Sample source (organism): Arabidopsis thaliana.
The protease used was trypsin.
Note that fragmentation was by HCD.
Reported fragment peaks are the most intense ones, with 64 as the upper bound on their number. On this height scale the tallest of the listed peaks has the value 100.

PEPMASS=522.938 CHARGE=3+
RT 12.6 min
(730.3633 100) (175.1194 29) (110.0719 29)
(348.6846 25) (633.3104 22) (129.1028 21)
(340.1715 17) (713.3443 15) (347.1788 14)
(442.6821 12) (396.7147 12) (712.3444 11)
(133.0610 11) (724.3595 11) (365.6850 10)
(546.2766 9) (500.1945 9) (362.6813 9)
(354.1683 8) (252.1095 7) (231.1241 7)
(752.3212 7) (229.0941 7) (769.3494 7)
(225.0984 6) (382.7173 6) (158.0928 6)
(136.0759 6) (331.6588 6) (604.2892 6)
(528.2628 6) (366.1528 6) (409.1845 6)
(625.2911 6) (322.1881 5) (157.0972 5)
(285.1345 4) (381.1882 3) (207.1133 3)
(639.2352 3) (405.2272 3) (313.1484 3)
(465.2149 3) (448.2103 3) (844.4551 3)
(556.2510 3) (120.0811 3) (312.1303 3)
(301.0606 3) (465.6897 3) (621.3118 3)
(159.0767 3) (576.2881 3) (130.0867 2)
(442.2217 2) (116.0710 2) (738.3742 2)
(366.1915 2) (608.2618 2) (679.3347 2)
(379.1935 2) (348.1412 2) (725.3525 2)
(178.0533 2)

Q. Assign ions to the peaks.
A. y1 = 175.1194; y2 = 322.1881; y4 = 546.2766; y5 = 633.3104; y6 = 730.3633; y6++ = 365.6850; b5 = 625.2911; b5++ = 313.1484; b6 = 724.3595; b6++ = 362.6813; y1-NH3 = 158.0928; y3-NH3 = 442.2217; y4-H2O = 528.2628; y6-H2O = 712.3444; y6-NH3 = 713.3443; b3-H2O = 379.1935; b5-NH3 = 608.2618; b6-NH3++ = 354.1683; SH internal = 225.0984; NN internal = 229.0941; HN internal = 252.1095; HF internal = 285.1345; SSH internal = 312.1303; HNN internal = 366.1528; PSSH internal = 409.1845; PSSHF internal = 556.2510; immonium H = 110.0719; immonium F = 120.0811

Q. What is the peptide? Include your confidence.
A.
1. MKHNNVIPSSHFR [very strong]

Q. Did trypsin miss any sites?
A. After K2; 1 in total.